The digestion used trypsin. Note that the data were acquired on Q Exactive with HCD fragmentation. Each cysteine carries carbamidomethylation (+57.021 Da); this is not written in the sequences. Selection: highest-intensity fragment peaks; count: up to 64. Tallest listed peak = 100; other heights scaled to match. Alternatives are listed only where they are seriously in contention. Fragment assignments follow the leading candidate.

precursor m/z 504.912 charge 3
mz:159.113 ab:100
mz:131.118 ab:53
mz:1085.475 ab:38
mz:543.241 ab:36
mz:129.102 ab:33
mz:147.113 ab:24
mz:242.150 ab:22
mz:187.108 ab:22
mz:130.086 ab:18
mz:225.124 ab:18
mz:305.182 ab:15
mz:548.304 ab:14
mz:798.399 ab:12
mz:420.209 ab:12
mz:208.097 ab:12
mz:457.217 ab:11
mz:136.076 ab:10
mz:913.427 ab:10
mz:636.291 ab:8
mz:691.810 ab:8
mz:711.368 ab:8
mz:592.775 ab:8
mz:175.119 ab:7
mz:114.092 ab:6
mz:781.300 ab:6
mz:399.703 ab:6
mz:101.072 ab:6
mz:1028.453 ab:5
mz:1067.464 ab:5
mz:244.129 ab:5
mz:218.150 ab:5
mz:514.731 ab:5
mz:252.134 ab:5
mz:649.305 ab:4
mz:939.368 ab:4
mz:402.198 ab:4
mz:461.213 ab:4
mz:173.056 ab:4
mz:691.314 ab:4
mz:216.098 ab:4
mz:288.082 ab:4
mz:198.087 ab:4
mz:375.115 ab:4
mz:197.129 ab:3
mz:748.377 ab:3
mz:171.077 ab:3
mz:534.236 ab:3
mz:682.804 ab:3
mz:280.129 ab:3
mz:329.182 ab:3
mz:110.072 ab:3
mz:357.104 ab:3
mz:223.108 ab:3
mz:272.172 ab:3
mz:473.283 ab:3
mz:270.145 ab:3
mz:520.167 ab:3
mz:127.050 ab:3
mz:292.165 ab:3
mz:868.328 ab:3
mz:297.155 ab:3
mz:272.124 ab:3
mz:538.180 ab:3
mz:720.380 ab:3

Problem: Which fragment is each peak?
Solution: [(147.113, "y1 +K"), (218.150, "y2 +A"), (305.182, "y3 +S"), (420.209, "y4 +D"), (548.304, "y5 +K"), (711.368, "y6 +Y"), (798.399, "y7 +S"), (399.703, "y7^2"), (913.427, "y8 +D"), (457.217, "y8^2"), (1028.453, "y9 +D"), (514.731, "y9^2"), (1085.475, "y10 +G"), (543.241, "y10^2"), (592.775, "y11^2 +V"), (636.291, "y12^2 +S"), (242.150, "b2 +LQ"), (329.182, "b3 +S"), (129.102, "y1-18"), (130.086, "y1-17"), (402.198, "y4-18"), (1067.464, "y10-18"), (534.236, "y10-18^2"), (691.314, "y13-18^2"), (691.810, "y13-17^2"), (225.124, "b2-17"), (159.113, "int(SV-28)"), (173.056, "int(GD)"), (187.108, "int(SV)"), (198.087, "int(QS-18)"), (216.098, "int(QS)"), (244.129, "int(KD)"), (272.124, "int(VGD)"), (288.082, "int(GDD)"), (292.165, "int(YK)"), (375.115, "int(GDDS)"), (101.072, "imm Q"), (136.076, "imm Y")]

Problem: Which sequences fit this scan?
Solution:
1) LQSVGDDSYKDSAK, probability 99%

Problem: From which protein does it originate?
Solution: SH3 domain-containing protein (BOX15_Mlig018154g1, A0A267GU25), residues 1517 to 1530 (not unique: other genes encoding it, 3).